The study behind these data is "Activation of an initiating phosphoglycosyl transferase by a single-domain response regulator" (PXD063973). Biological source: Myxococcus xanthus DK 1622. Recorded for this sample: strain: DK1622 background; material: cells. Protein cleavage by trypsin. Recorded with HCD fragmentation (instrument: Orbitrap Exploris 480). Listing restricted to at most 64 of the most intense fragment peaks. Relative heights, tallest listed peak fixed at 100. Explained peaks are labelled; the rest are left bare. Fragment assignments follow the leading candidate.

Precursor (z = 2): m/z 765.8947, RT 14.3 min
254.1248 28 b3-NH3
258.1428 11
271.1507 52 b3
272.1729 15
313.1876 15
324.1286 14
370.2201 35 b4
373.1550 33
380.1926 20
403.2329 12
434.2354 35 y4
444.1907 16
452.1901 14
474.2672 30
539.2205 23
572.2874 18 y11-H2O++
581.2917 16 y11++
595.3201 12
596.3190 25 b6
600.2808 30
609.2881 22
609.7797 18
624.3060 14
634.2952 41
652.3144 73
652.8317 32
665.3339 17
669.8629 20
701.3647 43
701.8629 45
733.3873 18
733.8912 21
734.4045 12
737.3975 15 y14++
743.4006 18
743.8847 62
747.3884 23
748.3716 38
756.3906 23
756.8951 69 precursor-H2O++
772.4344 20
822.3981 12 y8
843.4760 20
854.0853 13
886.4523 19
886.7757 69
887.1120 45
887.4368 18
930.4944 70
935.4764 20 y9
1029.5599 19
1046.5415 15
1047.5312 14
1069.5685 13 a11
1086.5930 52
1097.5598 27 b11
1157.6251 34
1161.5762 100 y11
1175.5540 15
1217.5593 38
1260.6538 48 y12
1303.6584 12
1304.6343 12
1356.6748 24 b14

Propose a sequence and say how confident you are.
{"GGRVPELTGTESTAR": "99%"}

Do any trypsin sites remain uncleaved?
Cleavage did not occur after R3; the total is 1.

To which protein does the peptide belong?
GYF domain-containing protein (MXAN_2752, Q1D8Q4), residues 446 to 460.